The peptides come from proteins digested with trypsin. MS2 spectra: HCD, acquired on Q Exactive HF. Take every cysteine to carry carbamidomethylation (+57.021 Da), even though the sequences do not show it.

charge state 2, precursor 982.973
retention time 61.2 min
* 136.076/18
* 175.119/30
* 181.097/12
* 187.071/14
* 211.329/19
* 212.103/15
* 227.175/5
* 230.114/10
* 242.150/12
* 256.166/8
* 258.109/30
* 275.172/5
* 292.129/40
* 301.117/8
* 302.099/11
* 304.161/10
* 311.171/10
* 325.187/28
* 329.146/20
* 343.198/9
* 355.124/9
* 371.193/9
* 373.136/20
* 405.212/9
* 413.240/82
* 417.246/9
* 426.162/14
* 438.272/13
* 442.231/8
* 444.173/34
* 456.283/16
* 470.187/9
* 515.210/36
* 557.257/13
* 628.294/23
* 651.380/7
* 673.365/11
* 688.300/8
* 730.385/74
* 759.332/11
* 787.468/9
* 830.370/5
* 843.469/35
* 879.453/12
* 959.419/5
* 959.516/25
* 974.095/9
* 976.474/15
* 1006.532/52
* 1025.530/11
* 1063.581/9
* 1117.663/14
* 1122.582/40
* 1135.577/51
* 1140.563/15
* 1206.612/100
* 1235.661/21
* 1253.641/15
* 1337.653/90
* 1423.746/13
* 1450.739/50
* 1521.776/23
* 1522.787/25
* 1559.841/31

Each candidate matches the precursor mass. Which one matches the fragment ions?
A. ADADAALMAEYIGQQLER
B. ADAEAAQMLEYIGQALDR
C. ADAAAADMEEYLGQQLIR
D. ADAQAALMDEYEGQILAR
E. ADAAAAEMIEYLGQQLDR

The answer is A. Counting the matched b and y ions gives 21 for A, 3 for B, 4 for C, 3 for D and 4 for E.

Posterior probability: 99%
Assigned peaks: 175.119 y1; 304.161 y2; 417.246 y3; 673.365 y5; 730.385 y6; 843.469 y7; 1006.532 y8; 1135.577 y9; 1206.612 y10; 1337.653 y11; 1450.739 y12; 1521.776 y13; 187.071 b2; 258.109 b3; 373.136 b4; 444.173 b5; 515.210 b6; 628.294 b7; 759.332 b8; 830.370 b9; 959.419 b10; 355.124 b4-H2O; 426.162 b5-H2O; 230.114 a3; 242.150 internal-QL; 256.166 internal-AAL; 302.099 internal-DAD; 329.146 internal-ADAA; 371.193 internal-QLE; 136.076 immonium Y; 1522.787 y13 isotope